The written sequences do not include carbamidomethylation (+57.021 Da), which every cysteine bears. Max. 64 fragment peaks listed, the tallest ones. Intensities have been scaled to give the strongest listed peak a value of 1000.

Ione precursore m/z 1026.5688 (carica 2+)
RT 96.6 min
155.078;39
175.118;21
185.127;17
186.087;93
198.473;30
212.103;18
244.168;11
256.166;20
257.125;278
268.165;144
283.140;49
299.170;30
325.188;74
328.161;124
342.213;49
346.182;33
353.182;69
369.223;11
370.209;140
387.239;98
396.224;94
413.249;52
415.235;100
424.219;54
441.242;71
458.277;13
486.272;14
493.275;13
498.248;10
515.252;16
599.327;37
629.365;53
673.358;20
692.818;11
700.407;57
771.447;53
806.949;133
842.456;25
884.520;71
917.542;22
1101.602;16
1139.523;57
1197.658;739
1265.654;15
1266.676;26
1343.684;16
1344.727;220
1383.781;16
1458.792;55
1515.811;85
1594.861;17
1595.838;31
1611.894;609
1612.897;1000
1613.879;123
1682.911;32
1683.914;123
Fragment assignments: y1 +R = 175.12 | y3 +GN = 346.18 | y6 +GLI = 629.37 | y7 +A = 700.41 | y8 +A = 771.45 | y9 +L = 884.52 | y12 +PSE = 1197.66 | y12(2+) = 599.33 | y13 +F = 1344.73 | y16 +PGL = 1611.89 | y17 +A = 1682.91 | b2 +AN = 186.09 | b3 +A = 257.13 | b4 +L = 370.21 | b5 +A = 441.24 | y16-NH3 = 1594.86 | b4-NH3 = 353.18 | b5-NH3 = 424.22 | a4 = 342.21 | a5 = 413.25 | internal-AL = 185.13 | internal-ALA = 256.17 | internal-PGL = 268.17 | internal-NAL = 299.17 | internal-PGLF = 415.24 | y16+i = 1612.90
Candidates:
* ANALAPGLFPSELAAGLIGNR, 99%
Mods: none
Elemental formula: C92H150N26O27
Precursor mass error: +3.3 ppm
Bonds covered: 12 of 20
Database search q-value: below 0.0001
Taxon: Sordaria macrospora
Observed mass: 2051.123 Da

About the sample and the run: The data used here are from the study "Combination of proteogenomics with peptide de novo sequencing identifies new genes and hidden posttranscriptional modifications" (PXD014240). Sample species: Sordaria macrospora. Experimental condition: strain: R19027 (wild type); genotype: wild type; genome: PRJNA391581; material: mycelium; time: 7 days; medium: BMM liquid medium; method: trypsin digestion, pH 8. The protein sample was treated with trypsin for digestion.